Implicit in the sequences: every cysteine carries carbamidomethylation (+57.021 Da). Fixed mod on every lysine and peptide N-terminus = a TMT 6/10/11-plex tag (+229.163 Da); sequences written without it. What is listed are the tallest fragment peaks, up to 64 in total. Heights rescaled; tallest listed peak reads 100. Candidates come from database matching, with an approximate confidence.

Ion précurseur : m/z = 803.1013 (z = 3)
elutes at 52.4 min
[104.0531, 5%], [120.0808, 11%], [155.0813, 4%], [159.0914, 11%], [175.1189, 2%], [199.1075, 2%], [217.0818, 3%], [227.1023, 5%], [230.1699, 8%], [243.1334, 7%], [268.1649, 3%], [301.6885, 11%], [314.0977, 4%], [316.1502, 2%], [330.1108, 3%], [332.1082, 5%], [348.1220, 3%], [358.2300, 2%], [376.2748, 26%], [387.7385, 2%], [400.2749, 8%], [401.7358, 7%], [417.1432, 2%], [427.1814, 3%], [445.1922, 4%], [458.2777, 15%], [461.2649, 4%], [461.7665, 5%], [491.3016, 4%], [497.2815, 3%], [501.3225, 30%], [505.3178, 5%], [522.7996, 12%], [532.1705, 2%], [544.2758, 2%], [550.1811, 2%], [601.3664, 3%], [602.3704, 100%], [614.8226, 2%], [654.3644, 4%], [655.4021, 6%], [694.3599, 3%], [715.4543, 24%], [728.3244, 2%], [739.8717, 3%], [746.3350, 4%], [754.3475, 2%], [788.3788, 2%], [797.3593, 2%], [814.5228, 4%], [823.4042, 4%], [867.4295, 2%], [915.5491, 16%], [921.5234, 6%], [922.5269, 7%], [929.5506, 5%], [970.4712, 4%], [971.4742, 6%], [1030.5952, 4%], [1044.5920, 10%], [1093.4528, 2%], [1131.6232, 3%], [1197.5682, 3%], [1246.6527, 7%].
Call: AVTPGFIESDMTDVLPEK (99%)
Bond coverage: 14 of 17 | Residues the ladder does not order: A1-V2, P4-G5, F6-I7
Fragment ions: 376.2748 = y1, 505.3178 = y2, 602.3704 = y3, 301.6885 = y3(2+), 715.4543 = y4, 358.2300 = y4(2+), 814.5228 = y5, 929.5506 = y6, 1030.5952 = y7, 400.2749 = b2, 501.3225 = b3, 655.4021 = b5, 915.5491 = b7, 1044.5920 = b8, 1131.6232 = b9, 1246.6527 = b10, 155.0813 = int PG, 199.1075 = int TP, 217.0818 = int ES, 227.1023 = int PE, 243.1334 = int IE, 314.0977 = int ESD-H2O, 316.1502 = int TDV, 330.1108 = int DMT-H2O, 332.1082 = int ESD, 348.1220 = int DMT, 445.1922 = int IESD, 544.2758 = int PGFIE, 104.0531 = Imm-M, 120.0808 = Imm-F, 230.1699 = cleaved tag

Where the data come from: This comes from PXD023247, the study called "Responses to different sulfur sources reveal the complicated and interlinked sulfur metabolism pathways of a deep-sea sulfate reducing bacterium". Taxonomy: Oceanidesulfovibrio marinus. Digestion was done with trypsin. Instrument = Q Exactive Plus; fragmentation = HCD.